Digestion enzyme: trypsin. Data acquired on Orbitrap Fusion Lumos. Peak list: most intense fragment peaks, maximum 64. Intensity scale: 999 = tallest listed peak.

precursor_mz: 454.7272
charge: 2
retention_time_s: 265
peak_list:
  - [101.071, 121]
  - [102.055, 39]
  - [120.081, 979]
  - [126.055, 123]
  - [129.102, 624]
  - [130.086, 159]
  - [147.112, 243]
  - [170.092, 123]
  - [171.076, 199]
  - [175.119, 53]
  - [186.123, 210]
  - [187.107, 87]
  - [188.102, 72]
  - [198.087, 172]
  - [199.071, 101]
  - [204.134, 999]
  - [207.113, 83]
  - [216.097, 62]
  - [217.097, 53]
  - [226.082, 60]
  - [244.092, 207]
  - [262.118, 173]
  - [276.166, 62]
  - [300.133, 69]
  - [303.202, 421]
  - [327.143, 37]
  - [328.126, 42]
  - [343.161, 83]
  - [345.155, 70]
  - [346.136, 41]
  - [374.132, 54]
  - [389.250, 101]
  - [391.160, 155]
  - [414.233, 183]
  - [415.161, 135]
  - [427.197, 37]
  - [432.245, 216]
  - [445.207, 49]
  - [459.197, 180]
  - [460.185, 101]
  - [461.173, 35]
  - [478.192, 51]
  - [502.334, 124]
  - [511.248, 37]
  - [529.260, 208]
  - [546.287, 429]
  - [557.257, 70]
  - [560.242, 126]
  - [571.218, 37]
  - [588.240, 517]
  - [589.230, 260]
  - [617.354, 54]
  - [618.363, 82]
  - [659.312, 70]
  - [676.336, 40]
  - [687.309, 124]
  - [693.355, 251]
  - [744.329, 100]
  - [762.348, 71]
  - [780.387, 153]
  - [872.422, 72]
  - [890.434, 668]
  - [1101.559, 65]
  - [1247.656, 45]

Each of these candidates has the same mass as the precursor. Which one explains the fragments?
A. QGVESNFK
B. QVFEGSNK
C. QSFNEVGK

Answer: C
Ion matches (b and y): 3 for A, 3 for B and 8 for C.

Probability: 99%
Ions assigned: 147.112: y1 +K, 204.134: y2 +G, 303.202: y3 +V, 432.245: y4 +E, 546.287: y5 +N, 693.355: y6 +F, 780.387: y7 +S, 216.097: b2 +QS, 129.102: y1-H2O, 130.086: y1-NH3, 186.123: y2-H2O, 187.107: y2-NH3, 414.233: y4-H2O, 529.260: y5-NH3, 198.087: b2-H2O, 199.071: b2-NH3, 345.155: b3-H2O, 346.136: b3-NH3, 459.197: b4-H2O, 460.185: b4-NH3, 588.240: b5-H2O, 687.309: b6-H2O, 744.329: b7-H2O, 101.071: a1, 188.102: a2, 226.082: internal NE-H2O, 244.092: internal NE, 262.118: internal FN, 343.161: internal NEV, 391.160: internal FNE, 478.192: internal SFNE, 102.055: imm E, 120.081: imm F